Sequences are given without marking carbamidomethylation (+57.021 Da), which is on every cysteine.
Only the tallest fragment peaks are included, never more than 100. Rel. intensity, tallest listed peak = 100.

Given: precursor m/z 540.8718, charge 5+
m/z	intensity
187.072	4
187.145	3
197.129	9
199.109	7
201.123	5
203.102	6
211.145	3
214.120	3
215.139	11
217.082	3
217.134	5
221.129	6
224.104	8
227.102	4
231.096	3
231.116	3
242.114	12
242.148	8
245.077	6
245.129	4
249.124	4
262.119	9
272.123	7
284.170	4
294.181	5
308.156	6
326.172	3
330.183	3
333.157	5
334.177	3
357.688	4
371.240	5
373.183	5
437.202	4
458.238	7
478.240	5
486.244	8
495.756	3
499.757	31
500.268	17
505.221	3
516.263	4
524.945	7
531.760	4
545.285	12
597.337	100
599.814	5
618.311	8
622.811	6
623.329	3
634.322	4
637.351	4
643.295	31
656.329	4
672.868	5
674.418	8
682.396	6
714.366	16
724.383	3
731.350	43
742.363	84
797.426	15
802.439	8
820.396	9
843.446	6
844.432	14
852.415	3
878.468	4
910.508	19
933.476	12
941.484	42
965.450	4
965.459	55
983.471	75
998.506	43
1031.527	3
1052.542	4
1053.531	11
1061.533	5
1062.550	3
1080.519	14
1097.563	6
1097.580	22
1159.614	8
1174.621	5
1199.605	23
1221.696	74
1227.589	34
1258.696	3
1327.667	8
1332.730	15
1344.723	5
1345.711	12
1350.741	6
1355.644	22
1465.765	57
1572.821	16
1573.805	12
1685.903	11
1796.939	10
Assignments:
  284.170 y2 +HK
  545.285 y5 +GGF
  731.350 y7 +GE
  844.432 y8 +L
  941.484 y9 +P
  998.506 y10 +G
  499.757 y10++
  1097.580 y11 +V
  599.814 y12++ +T
  643.295 b5
  742.363 b6 +V
  983.471 b9 +PGS
  1080.519 b10 +P
  1227.589 b11 +F
  1355.644 b12 +Q
  1327.667 y13-H2O
  965.459 b9-H2O
  531.760 b10-H2O++
  714.366 a6
  187.072 GE internal
  197.129 VP internal
  201.123 TV internal
  211.145 PL internal
  217.134 PF-CO internal
  221.129 FT-CO internal
  224.104 PGS-H2O internal
  242.114 PGS internal
  245.129 PF internal
  249.124 FT internal
  262.119 GGF internal
ID: YRGEHVPGSPFQFTVGPLGEGGFHK, 99%
Chemical formula: C125H178N34O34
Monoisotopic mass: 2699.3245 Da
Precursor mass error: -0.7 ppm
Backbone bonds with an ion: 14 of 24
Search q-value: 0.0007
Protein: Filamin-C isoform X1 (flnca, A0AC58IZ27)
Protein's organism: Danio rerio
Observed mass: 2699.323 Da

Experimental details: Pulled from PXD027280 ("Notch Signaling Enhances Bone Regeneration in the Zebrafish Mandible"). This sample is of Danio rerio origin. The sample: material: regenerating mandible tissue. Digestion protease: trypsin. Instrument = Q Exactive HF. Fragment m/z values are singly charged equivalents where a charge could be assigned, and as recorded otherwise.